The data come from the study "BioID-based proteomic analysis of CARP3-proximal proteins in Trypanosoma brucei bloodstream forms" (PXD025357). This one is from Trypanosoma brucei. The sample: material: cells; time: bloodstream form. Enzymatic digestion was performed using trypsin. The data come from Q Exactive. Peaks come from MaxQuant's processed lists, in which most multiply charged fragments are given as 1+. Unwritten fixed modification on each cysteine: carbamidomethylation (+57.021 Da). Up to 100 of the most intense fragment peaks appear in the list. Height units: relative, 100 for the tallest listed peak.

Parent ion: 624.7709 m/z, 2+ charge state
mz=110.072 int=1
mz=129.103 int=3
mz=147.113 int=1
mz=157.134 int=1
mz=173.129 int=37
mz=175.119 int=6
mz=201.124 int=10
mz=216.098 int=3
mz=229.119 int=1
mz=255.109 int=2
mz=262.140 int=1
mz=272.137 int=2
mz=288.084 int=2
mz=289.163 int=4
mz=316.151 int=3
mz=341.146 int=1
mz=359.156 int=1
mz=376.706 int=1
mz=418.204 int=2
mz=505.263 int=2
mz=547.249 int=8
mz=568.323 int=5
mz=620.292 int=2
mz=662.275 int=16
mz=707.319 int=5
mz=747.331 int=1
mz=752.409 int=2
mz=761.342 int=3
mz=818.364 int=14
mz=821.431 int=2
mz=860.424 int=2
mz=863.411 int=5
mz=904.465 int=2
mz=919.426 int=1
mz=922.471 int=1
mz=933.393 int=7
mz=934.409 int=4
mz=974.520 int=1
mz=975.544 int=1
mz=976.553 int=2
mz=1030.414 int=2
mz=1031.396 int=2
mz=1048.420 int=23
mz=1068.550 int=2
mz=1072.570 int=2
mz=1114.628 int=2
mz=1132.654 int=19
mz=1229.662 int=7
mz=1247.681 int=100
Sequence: SLDDGVDEENR, probability 99%
Calculated monoisotopic mass: 1247.5266 Da
Precursor error: +0.5 ppm
Matched intensity: 43%
Bond coverage: 9 of 10
Source protein: Intraflagellar transport protein 43 (30M24.315, Q586Q5)
Organism: Trypanosoma brucei
Residues whose order the peaks leave open: S1-L2
Labelled peaks: 175.12 [y1], 289.16 [y2], 418.20 [y3], 547.25 [y4], 662.28 [y5], 761.34 [y6], 818.36 [y7], 933.39 [y8], 1048.42 [y9], 201.12 [b2], 316.15 [b3], 272.14 [y2-NH3], 1030.41 [y9-H2O], 1031.40 [y9-NH3], 173.13 [a2], 229.12 [internal-LD], 288.08 [internal-DDG]